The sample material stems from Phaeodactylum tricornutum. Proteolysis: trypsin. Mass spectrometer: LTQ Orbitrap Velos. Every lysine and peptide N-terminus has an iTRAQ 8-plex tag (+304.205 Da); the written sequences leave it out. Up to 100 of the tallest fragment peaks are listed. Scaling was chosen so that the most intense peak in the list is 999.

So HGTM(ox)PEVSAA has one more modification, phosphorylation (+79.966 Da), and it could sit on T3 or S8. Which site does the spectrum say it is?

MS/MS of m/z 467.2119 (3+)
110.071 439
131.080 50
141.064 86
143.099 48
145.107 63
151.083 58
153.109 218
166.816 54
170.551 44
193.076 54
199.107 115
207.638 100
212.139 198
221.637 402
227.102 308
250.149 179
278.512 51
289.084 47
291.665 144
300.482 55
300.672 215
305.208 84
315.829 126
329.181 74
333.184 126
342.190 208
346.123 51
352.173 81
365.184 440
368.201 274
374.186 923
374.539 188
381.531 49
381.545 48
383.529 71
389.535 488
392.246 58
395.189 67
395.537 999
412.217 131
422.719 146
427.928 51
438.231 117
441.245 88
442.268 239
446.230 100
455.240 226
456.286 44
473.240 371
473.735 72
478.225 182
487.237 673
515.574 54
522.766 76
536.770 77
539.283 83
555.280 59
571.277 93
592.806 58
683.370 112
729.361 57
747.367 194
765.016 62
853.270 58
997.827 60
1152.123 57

The modification is assigned to S8: HGTM(ox)PEVS(ph)AA. The ions b3++ at 300.672, b4++ at 374.186 and b6++ at 487.237 fit S8 and not T3.

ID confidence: 0.99
Peak annotations: 374.19 [b4++], 487.24 [b6++], 365.18 [b4-H2O++], 110.07 [H immonium], 221.64 [b1++], 227.10 [int(PE)], 442.27 [b1], 300.67 [b3++], 747.37 [b4], 478.23 [b6-H2O++], 250.15 [b2++], 422.72 [b5++], 291.67 [b3-H2O++], 199.11 [int(PE-CO)], 683.37 [b4-CH4SO], 571.28 [b8-H3PO4++], 305.21 [tag ion], 536.77 [b7++], 329.18 [y4-H3PO4], 555.28 [y6-H3PO4], 729.36 [b4-H2O]